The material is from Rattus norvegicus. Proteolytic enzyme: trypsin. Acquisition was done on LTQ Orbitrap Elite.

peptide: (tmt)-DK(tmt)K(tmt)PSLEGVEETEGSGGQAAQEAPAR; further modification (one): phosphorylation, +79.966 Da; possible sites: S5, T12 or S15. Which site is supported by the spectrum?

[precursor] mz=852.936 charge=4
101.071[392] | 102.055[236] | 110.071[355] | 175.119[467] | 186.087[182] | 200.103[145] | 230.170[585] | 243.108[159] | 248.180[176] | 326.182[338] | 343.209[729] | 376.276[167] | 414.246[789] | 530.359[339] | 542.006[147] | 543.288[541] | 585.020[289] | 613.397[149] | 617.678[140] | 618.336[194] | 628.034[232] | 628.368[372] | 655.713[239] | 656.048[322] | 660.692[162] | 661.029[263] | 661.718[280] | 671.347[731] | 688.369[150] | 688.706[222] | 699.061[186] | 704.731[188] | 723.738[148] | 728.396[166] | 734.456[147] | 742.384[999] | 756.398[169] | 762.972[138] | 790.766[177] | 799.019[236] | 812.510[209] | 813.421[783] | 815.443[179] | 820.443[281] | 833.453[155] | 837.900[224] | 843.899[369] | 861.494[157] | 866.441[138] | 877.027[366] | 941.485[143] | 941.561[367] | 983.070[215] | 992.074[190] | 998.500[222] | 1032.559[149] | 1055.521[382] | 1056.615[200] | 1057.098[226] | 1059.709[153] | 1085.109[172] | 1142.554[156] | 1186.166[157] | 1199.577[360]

The answer is S5, corresponding to (tmt)-DK(tmt)K(tmt)PS(ph)LEGVEETEGSGGQAAQEAPAR. Agreement with b10³⁺ at 617.678, b11³⁺ at 660.692 and b9²⁺ at 861.494 is found for S5 but not for T12. The observation of b11³⁺ at 660.692, b14³⁺ at 756.398 and y13 at 1199.577 is consistent with S5 and inconsistent with S15.

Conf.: very strong, 99%
Fragment annotation: 101.07 Imm-Q | 102.06 Imm-E | 175.12 y1 | 186.09 internal GQ | 200.10 internal QA | 230.17 intact tag | 243.11 internal GGQ | 326.18 y3-NH3 | 343.21 y3 | 414.25 y4 | 530.36 b3²⁺ | 543.29 y5 | 613.40 b5-H3PO4²⁺ | 617.68 b10³⁺ | 660.69 b11³⁺ | 661.03 b11³⁺ M+1 | 671.35 y6 | 734.46 b7-H3PO4²⁺ | 742.38 y7 | 756.40 b14³⁺ | 762.97 b8-H3PO4²⁺ | 812.51 b9-H3PO4²⁺ | 813.42 y8 | 861.49 b9²⁺ | 877.03 b10-H3PO4²⁺ | 941.49 y9 | 992.07 b12-H3PO4²⁺ | 998.50 y10 | 1055.52 y11 | 1059.71 b3 | 1085.11 b14-H3PO4²⁺ | 1142.55 y12 | 1199.58 y13